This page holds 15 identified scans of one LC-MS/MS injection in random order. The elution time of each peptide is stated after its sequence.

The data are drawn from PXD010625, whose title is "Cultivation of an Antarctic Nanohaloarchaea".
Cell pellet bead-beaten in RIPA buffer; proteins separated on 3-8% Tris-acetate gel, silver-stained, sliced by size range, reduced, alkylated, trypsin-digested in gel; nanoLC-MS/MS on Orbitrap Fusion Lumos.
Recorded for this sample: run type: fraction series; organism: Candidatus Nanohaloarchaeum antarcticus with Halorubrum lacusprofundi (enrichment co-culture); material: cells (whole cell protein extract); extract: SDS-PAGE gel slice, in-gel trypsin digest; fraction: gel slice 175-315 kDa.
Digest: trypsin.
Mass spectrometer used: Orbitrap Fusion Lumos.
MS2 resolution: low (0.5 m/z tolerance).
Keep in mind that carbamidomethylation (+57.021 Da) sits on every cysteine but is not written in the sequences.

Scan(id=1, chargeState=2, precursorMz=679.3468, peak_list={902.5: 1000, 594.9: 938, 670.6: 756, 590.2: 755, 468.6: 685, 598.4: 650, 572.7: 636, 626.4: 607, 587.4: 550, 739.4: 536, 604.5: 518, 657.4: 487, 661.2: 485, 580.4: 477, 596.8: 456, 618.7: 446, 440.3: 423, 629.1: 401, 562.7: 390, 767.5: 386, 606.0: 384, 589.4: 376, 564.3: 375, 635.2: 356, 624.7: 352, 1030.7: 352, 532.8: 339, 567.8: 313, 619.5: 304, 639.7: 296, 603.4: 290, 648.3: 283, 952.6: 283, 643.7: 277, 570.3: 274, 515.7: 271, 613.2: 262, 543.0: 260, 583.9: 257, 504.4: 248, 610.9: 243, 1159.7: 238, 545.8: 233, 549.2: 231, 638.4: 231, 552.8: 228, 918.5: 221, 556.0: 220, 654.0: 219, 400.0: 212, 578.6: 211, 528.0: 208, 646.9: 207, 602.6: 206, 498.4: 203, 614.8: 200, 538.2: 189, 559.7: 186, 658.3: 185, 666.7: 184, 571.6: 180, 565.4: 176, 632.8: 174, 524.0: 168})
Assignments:
y4 440.3
y9²⁺ 515.7
y10²⁺ 580.4
b5 619.5
y6 626.4
y11²⁺ 629.1
parent-H2O²⁺ 670.6
y7 739.4
y8 902.5
b8 918.5
y9 1030.7
y10 1159.7
Top hit: TPEKYIADHGAR (prob. 99%)
tR = 22.0 min

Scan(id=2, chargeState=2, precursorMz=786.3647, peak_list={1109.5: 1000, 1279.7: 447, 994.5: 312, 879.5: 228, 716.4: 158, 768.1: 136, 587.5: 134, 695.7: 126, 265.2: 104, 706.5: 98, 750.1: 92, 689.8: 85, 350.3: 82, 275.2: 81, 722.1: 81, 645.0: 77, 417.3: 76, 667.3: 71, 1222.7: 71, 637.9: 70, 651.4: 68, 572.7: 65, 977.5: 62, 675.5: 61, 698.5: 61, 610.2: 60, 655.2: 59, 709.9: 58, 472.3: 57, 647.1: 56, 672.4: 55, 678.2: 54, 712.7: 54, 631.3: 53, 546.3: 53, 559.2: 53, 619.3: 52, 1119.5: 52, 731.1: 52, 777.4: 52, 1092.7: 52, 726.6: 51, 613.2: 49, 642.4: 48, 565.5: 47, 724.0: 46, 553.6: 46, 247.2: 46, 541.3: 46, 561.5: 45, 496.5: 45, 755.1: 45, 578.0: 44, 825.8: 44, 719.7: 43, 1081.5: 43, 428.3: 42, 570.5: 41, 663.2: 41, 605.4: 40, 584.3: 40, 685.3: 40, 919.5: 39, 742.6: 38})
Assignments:
a2 265.2
b2-H2O 275.2
b3 350.3
y4 472.3
y5 587.5
y6-H2O 698.5
y6 716.4
y12²⁺ 722.1
parent-H2O²⁺ 777.4
y7 879.5
y8-NH3 977.5
y8 994.5
y9 1109.5
y10 1222.7
y11 1279.7
Top hit: EYGIDDYEDLIAR (prob. 99%)
tR = 36.0 min

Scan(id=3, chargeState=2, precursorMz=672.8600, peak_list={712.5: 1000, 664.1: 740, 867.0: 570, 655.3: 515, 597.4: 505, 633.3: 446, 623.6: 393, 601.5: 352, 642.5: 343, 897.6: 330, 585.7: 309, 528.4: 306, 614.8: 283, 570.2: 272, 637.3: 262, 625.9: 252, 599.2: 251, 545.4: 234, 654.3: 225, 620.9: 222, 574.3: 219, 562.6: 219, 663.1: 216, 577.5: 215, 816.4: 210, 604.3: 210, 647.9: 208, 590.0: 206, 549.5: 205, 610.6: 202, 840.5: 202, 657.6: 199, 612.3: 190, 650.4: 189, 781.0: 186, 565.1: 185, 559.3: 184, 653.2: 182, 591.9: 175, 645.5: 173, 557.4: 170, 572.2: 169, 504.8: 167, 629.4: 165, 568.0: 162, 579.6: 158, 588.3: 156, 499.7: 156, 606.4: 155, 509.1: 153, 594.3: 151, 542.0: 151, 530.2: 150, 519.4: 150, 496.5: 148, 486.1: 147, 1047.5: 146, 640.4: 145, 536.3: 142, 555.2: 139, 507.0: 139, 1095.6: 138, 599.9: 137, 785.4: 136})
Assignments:
y10²⁺ 528.4
y11²⁺ or b12²⁺ 585.7
b7 633.3
parent-H2O²⁺ 664.1
y6 712.5
y7 840.5
y8 897.6
Top hit: SSDGTGKPEIVVR (prob. 99%)
tR = 24.3 min

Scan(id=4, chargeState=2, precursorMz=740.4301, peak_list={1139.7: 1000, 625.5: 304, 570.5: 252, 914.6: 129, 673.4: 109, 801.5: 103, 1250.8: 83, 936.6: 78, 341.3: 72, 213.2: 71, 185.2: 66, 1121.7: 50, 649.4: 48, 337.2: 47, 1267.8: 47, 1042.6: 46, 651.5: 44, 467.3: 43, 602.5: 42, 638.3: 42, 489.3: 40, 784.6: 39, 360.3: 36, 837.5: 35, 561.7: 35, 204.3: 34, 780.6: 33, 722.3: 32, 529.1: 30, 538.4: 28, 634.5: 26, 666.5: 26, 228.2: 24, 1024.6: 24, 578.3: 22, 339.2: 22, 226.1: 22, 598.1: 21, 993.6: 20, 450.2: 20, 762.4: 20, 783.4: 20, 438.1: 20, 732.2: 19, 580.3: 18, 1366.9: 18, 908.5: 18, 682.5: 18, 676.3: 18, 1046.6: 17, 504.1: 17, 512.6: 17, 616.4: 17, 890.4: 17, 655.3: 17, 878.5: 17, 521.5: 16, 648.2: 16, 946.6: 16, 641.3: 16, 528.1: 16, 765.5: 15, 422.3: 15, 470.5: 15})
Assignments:
a2 185.2
y2 204.3
b2 213.2
y7²⁺ 337.2
b3 341.3
y4 360.3
y5 489.3
a5 538.4
y11²⁺ 570.5
y6 602.5
y12-H2O²⁺ 625.5
y12²⁺ 634.5
a6 651.5
y7 673.4
y8 801.5
b8 878.5
y9 914.6
y10-H2O 1024.6
y10 1042.6
y11-H2O 1121.7
y11 1139.7
y12-NH3 1250.8
y12 1267.8
Top hit: IVQPQLQALEGVGK (prob. 99%)
tR = 33.3 min

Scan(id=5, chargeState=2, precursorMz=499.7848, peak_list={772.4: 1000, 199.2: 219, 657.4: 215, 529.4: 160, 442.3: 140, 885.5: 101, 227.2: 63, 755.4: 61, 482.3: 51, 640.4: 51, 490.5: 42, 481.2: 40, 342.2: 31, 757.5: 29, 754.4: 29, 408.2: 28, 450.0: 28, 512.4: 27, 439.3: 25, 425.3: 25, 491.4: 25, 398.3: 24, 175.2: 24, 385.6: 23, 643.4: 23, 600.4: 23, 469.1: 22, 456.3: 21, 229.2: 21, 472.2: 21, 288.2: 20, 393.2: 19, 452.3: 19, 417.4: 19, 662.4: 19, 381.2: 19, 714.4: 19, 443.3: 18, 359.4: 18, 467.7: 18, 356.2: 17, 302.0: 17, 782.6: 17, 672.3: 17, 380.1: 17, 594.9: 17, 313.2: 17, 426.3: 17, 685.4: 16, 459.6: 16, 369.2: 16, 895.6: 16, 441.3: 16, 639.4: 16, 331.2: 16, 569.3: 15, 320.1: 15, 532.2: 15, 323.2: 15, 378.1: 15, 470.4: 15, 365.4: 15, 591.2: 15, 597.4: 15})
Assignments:
y1 175.2
a2 199.2
b2 227.2
b3 342.2
y4-NH3 425.3
y4 442.3
y4 M+1 443.3
y5-NH3 512.4
y5 529.4
y6-NH3 640.4
y6 657.4
y7-H2O 754.4
y7-NH3 755.4
y7 772.4
y8 885.5
Top hit: LIDQSPIGR (prob. 99%)
tR = 26.8 min

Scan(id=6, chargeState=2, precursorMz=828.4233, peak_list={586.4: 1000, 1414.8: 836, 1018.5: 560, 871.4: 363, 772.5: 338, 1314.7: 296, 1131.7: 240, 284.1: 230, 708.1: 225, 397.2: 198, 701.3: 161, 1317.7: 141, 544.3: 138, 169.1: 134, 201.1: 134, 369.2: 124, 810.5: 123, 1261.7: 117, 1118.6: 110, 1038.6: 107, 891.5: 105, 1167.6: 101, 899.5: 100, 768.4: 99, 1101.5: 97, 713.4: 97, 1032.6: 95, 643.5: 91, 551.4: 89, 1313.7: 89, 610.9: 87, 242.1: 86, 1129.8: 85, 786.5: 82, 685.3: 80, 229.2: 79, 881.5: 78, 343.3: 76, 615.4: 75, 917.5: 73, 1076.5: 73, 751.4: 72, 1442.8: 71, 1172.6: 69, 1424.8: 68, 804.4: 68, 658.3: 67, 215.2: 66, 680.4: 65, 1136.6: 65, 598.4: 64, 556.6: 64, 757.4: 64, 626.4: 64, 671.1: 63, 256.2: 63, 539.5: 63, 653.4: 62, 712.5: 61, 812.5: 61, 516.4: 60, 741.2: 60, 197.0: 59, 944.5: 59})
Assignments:
y2-NH3 215.2
b2 242.1
y3-NH3 343.3
y5 586.4
y6 701.3
y13²⁺ 708.1
a7 757.4
b7-NH3 768.4
y7 772.5
y8 871.4
y9 1018.5
y10 1131.7
b11 1167.6
y12 1317.7
y13 1414.8
b13 1424.8
Top hit: LQPGEIFVADPEQGR (prob. 99%)
tR = 33.9 min

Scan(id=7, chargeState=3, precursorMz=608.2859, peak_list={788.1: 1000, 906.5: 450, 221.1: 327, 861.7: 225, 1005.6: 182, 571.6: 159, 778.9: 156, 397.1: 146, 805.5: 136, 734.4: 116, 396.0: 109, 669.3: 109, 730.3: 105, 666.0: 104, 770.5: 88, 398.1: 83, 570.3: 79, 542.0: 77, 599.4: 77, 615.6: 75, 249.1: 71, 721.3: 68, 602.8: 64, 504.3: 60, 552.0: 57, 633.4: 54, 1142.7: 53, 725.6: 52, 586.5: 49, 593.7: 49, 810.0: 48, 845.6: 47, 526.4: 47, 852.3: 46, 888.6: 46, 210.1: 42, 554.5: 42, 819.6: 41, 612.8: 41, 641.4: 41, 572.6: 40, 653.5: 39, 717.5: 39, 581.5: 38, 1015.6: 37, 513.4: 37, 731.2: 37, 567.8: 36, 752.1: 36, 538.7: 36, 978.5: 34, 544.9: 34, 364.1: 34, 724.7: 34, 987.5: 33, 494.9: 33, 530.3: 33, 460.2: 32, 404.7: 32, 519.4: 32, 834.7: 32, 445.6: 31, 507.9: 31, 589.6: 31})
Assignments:
a2 221.1
b2 249.1
b3 364.1
y4 504.3
y10²⁺ 571.6
y5 633.4
y12²⁺ 666.0
y13²⁺ 730.3
y6 734.4
y14-H2O²⁺ 778.9
y14²⁺ 788.1
y7 805.5
y15²⁺ 861.7
y8 906.5
y9 1005.6
y10 1142.7
Top hit: TFDETSHVTATETVER (prob. 99%)
tR = 25.7 min

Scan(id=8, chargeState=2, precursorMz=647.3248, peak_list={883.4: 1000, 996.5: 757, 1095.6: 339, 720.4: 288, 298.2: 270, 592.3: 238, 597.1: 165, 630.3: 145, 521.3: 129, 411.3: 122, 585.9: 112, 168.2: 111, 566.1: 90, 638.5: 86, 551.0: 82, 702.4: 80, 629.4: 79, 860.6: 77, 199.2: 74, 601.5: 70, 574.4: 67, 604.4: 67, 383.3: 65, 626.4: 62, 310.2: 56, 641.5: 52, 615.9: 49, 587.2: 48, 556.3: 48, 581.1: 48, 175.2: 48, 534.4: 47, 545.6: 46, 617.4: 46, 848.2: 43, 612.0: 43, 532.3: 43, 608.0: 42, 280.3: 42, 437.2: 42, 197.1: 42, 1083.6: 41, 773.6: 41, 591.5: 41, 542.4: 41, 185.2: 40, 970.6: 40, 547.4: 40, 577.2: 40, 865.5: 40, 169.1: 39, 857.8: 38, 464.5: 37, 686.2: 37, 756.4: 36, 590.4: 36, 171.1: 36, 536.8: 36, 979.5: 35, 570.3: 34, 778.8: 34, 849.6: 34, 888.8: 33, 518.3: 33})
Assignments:
a2 171.1
y1 175.2
b2 199.2
b3-H2O 280.3
b3 298.2
a4 383.3
b4 411.3
y5 521.3
b5-H2O 556.3
y6 592.3
y11²⁺ 597.1
parent-H2O²⁺ 638.5
y7 720.4
b7-NH3 756.4
b7 773.6
y8-H2O 865.5
y8 883.4
y9-NH3 979.5
y9 996.5
y10 1095.6
Top hit: TPVIYQAGSSDR (prob. 99%)
tR = 25.9 min

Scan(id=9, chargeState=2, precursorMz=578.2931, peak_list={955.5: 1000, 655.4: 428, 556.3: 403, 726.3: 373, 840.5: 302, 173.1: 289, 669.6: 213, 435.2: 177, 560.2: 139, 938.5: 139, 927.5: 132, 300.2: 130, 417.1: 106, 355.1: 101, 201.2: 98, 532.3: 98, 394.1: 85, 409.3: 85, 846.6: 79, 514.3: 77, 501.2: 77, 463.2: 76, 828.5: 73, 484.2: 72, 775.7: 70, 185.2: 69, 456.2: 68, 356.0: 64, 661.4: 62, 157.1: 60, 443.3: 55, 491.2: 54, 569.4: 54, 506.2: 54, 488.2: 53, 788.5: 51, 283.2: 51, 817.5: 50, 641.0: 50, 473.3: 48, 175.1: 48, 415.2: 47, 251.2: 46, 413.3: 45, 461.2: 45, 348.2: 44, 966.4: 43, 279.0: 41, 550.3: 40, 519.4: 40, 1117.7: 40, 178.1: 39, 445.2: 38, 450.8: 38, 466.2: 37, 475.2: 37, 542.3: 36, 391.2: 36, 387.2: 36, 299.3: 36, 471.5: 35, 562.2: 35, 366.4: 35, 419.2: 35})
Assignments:
y1-H2O 157.1
a2 173.1
y1 175.1
b2 201.2
y3-H2O 391.2
y3 409.3
b4-NH3 413.3
a5 473.3
b5-NH3 484.2
b5 501.2
y4 556.3
parent-H2O²⁺ 569.4
y5 655.4
y6 726.3
y7 840.5
y8-NH3 938.5
y8 955.5
Top hit: SIDNAVFYAR (prob. 99%)
tR = 30.8 min

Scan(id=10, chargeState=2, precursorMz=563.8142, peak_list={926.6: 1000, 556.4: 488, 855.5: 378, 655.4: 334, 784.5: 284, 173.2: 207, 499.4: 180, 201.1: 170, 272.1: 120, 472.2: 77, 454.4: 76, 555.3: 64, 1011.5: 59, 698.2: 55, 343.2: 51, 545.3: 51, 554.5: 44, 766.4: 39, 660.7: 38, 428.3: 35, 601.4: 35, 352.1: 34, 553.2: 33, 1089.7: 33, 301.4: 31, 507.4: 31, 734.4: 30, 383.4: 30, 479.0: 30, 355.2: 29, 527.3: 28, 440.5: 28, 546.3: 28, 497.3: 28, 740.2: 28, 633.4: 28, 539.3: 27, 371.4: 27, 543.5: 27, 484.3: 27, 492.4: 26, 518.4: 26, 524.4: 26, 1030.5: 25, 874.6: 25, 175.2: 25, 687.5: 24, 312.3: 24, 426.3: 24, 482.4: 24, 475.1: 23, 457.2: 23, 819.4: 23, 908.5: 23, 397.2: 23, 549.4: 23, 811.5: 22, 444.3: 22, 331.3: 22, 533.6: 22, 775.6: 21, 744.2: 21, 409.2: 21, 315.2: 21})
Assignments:
a2 173.2
y1 175.2
b2 201.1
b3 272.1
a4 315.2
y3 331.3
b4 343.2
y9²⁺ 428.3
a5 444.3
b5 472.2
y5-NH3 482.4
y5 499.4
y6-NH3 539.3
y6 556.4
y7 655.4
y8-H2O 766.4
y8 784.5
y9 855.5
y10-H2O 908.5
y10 926.6
Top hit: TVAAEVGPAGVR (prob. 99%)
tR = 26.0 min

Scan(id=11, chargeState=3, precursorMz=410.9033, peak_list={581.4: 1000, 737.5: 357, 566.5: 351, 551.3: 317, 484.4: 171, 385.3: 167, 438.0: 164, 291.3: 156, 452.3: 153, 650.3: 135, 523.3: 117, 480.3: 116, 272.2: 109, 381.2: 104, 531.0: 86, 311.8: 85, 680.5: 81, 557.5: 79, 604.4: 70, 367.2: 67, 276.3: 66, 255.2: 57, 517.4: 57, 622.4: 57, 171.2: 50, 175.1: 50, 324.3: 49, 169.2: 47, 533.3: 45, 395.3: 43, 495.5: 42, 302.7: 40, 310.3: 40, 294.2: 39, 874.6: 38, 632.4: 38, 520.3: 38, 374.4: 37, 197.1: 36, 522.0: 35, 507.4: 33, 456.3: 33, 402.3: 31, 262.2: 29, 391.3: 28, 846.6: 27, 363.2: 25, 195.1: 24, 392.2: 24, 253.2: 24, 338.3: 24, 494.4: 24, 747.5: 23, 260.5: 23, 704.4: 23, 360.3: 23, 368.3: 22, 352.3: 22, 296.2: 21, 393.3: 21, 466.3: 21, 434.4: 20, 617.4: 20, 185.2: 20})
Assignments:
b2 171.2
y1 175.1
y2-NH3 255.2
y2 272.2
b6²⁺ 276.3
y5²⁺ 291.3
b8²⁺ 374.4
y3 385.3
y8²⁺ 438.0
b10²⁺ 480.3
y4 484.4
b5 494.4
a6 523.3
y10²⁺ 531.0
b6-H2O 533.3
b6 551.3
y11²⁺ 566.5
y5 581.4
b7-H2O 632.4
b7 650.3
y6 680.5
y7 737.5
b8 747.5
b9 846.6
y8 874.6
Top hit: VAADHGVPVIPR (prob. 99%)
tR = 27.0 min

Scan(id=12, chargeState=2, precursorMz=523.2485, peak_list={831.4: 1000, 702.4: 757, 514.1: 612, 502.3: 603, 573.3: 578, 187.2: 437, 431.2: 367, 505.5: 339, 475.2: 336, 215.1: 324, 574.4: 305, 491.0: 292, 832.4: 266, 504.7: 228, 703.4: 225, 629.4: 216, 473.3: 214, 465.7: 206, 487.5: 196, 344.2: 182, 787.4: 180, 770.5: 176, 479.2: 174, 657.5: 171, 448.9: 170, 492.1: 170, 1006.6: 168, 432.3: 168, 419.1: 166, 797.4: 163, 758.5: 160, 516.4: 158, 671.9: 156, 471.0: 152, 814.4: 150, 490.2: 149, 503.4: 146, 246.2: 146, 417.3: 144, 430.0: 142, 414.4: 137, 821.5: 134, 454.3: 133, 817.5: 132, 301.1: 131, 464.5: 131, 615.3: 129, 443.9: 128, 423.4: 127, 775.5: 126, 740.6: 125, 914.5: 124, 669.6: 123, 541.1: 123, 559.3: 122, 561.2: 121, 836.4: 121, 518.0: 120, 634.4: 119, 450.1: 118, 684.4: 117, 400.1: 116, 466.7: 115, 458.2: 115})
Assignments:
a2 187.2
b2 215.1
y2 246.2
b3 344.2
y4 431.2
y9²⁺ 465.7
b4 473.3
y5 502.3
y5 M+1 503.4
parent-H2O²⁺ 514.1
y6 573.3
b6 615.3
y7-H2O 684.4
y7 702.4
y7 M+1 703.4
y8 831.4
y8 M+1 832.4
Top hit: DVEEAAANAR (prob. 99%)
tR = 22.8 min

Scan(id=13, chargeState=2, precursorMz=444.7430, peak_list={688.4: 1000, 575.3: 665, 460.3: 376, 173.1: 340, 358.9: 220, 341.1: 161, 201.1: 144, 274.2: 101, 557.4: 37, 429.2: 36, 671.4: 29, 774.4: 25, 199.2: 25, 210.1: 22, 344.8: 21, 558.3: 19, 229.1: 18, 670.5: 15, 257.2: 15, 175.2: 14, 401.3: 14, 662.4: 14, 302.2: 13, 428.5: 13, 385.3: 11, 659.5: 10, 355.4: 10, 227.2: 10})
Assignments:
a2 173.1
y1 175.2
b2 201.1
y2 274.2
y6²⁺ 344.8
b4 429.2
y4 460.3
y5-H2O 557.4
y5 575.3
y6-NH3 671.4
y6 688.4
Top hit: SLIDGEVR (prob. 99%)
tR = 27.5 min

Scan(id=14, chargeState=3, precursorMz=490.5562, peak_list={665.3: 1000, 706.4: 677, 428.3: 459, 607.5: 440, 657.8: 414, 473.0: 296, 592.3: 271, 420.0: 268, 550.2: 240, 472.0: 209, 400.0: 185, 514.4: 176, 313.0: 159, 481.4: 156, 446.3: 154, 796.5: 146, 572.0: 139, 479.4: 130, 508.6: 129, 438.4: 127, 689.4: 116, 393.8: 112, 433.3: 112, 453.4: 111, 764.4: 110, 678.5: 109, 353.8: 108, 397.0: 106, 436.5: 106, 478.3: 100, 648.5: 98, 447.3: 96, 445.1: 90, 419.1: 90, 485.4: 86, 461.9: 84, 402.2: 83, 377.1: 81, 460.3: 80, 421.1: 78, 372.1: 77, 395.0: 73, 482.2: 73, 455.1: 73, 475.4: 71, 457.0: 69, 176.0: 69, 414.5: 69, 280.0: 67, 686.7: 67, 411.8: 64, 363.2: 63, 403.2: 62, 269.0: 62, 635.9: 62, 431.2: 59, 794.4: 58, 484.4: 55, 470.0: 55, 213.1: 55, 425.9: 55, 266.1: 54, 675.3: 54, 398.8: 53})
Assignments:
b6²⁺ 353.8
b4 478.3
y4 550.2
b5 592.3
b11²⁺ or y11-H2O²⁺ 648.5
y11²⁺ 657.8
y5 665.3
b6 706.4
y6 764.4
Top hit: RYGTNNVDNCTR (prob. 99%)
tR = 20.2 min

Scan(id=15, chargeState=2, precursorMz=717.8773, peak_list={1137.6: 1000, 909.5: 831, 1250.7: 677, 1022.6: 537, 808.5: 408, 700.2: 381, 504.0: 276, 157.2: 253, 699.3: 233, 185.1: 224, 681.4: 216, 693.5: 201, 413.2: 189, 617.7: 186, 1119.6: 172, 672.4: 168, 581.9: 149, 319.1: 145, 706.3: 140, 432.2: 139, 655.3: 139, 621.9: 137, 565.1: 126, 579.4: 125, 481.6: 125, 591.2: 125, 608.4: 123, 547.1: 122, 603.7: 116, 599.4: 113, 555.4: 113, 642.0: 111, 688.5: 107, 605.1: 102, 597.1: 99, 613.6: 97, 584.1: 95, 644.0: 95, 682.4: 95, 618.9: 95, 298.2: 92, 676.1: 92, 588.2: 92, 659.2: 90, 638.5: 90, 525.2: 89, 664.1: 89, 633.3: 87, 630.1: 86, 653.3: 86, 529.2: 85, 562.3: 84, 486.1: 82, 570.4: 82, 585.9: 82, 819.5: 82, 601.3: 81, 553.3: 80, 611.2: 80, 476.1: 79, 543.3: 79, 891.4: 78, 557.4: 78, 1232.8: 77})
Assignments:
a2 157.2
b2 185.1
b3 298.2
y3 319.1
b4 413.2
y4 432.2
y5-NH3 562.3
y5 579.4
a6 599.4
y6 693.5
y7 808.5
y8-H2O 891.4
y8 909.5
y9 1022.6
y10 1137.6
y11-H2O 1232.8
y11 1250.7
Top hit: ALLDLTDNFIDGK (prob. 99%)
tR = 38.7 min